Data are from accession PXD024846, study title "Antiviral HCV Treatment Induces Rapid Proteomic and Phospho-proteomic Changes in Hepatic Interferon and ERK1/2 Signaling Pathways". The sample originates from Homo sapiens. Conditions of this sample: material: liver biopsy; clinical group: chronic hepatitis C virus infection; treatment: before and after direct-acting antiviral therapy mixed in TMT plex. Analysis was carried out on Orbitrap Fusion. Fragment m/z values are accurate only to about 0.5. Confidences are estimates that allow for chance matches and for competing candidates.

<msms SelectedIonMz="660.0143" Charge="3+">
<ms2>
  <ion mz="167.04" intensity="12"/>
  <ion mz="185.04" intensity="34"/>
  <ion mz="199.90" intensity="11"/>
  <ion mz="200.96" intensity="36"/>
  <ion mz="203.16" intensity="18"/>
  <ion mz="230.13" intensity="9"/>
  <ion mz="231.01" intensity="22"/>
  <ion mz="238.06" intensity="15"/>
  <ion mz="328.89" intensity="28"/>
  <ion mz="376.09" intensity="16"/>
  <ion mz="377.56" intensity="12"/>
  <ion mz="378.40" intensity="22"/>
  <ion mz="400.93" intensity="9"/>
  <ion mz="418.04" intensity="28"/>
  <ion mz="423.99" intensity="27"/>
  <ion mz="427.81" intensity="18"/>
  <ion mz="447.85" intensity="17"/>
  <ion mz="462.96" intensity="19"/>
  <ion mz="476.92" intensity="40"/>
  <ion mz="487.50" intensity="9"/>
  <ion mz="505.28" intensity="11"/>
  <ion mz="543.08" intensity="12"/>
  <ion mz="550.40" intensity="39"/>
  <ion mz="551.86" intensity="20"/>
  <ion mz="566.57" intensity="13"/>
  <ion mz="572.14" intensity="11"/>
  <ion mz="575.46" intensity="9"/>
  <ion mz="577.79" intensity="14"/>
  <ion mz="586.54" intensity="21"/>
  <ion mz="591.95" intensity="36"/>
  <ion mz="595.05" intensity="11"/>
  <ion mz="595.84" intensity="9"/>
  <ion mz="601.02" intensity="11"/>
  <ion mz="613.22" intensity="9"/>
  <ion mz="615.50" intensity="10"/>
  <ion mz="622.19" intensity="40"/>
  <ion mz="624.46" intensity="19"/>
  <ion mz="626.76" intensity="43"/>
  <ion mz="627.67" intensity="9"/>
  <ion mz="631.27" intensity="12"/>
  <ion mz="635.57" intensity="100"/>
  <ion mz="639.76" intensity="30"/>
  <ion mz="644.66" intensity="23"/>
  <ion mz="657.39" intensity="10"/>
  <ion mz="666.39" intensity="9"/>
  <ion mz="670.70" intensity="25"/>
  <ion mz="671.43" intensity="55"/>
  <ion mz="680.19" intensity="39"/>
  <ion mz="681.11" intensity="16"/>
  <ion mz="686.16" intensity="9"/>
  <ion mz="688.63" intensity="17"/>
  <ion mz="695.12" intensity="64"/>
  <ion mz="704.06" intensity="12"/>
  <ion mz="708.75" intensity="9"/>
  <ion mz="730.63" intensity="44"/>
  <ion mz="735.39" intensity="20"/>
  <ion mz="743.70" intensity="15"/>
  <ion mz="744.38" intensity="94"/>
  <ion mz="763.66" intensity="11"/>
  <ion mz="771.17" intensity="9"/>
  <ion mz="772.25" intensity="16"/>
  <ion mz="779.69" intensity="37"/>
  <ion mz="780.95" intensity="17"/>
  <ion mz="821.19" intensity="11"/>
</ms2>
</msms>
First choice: [TMT6plex]-K[TMT6plex]S[Phospho]VVFTSAQATTEA
Conf.: confident
PTMs: a TMT 6/10/11-plex tag on the N-terminus, a TMT 6/10/11-plex tag on K1 and phosphorylation on S2; Precursor error: -0.8 ppm; Matched intensity: 38%; Cleavages seen: 7 of 13; Protein match: Carbonic anhydrase 14 (CA14, Q9ULX7); Taxon: Homo sapiens; Neutral mass: 1977.021 Da
Peaks accounted for: 328.89 = b2-H3PO4++ | 476.92 = b4++ | 550.40 = b5++ | 551.86 = b6-H3PO4++ | 601.02 = b6++ | 635.57 = b7-H2O++ | 644.66 = b7++ | 680.19 = b8++ | 695.12 = b9-H3PO4++ | 730.63 = b10-H3PO4++ | 744.38 = b9++ | 779.69 = b10++ | 780.95 = b11-H3PO4++